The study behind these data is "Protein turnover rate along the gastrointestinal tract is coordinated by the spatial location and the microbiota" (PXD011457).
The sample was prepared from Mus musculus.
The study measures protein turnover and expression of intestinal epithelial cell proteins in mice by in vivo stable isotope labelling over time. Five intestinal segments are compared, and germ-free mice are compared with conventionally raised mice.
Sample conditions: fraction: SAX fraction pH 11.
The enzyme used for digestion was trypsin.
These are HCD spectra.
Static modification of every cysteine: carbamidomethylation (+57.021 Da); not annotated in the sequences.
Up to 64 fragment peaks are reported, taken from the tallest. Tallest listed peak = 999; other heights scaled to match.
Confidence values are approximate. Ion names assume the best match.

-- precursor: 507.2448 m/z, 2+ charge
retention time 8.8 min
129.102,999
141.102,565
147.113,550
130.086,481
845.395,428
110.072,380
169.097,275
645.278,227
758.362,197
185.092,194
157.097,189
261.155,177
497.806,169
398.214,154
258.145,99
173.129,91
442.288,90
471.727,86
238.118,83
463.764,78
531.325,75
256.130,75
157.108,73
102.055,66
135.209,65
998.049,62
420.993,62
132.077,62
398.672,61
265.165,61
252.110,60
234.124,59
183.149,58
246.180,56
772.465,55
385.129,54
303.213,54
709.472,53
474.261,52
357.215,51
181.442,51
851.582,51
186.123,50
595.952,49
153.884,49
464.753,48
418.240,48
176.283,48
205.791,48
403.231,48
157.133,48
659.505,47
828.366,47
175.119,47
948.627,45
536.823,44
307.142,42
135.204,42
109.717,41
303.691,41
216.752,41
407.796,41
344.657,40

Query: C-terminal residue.
Lysine (K).

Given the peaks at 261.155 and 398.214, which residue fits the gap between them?
For a gap of 137.059, the match is histidine (H), with residue mass 137.059.

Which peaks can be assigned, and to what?
147.113 y1 +K; 261.155 y2 +N; 398.214 y3 +H; 645.278 y5 +SC; 758.362 y6 +L; 845.395 y7 +S; 471.727 y8^2 +P; 169.097 b2 +AP; 256.130 b3 +S; 129.102 y1-H2O; 130.086 y1-NH3; 828.366 y7-NH3; 238.118 b3-H2O; 141.102 a2; 157.097 internal-PS-CO; 185.092 internal-PS; 252.110 internal-HN; 385.129 internal-SCH; 110.072 Imm-H

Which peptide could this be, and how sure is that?
APSLSCHNK
How sure: 99%

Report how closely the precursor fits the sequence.
The computed m/z is 507.2453; the error is therefore -1.0 ppm.

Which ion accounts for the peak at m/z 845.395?
What appears at m/z 845.395 is y7, namely the last 7 residues (SLSCHNK), charge 1+.

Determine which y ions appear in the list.
y1, y2, y3, y5, y6, y7 and y8.

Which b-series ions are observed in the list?
b2 and b3.